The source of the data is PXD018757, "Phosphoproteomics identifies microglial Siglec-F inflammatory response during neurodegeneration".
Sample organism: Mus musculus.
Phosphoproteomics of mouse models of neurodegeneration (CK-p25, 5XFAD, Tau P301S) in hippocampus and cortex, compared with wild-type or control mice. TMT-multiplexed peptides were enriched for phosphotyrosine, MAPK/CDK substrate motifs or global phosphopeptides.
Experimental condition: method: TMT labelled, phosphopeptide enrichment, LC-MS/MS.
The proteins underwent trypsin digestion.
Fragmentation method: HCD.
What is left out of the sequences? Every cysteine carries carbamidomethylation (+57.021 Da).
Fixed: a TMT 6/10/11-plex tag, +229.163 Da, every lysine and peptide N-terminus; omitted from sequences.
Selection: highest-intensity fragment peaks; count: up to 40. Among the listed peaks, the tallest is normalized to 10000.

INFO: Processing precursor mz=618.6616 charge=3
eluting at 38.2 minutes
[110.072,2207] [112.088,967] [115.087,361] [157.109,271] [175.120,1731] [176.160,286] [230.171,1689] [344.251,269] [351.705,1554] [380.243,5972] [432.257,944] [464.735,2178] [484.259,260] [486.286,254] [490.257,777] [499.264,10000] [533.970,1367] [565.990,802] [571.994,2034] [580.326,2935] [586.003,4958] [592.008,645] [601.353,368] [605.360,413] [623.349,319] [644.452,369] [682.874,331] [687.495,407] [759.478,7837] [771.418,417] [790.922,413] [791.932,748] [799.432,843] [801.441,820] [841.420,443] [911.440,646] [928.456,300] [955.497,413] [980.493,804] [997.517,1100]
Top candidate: GKDPS(+79.97)ENRGISR (fairly high)
Modifications: phosphorylation on S5
Calculated monoisotopic mass: 1852.9562 Da
Cleavages seen: 5 of 11
From protein: Band 4.1-like protein 2 (Epb41l2, O70318)
Taxon: Mus musculus
Residues the ladder does not order: G1-K2, P4-E6, N7-R8, G9-S11
What each peak is: 112.09 immonium R-NH3; 157.11 y1-H2O; 175.12 y1; 230.17 whole tag; 351.71 y6(2+); 380.24 b3(2+); 432.26 y4; 499.26 y9-H3PO4(2+); 586.00 p-H3PO4(3+); 644.45 b2; 759.48 b3; 997.52 y9-H3PO4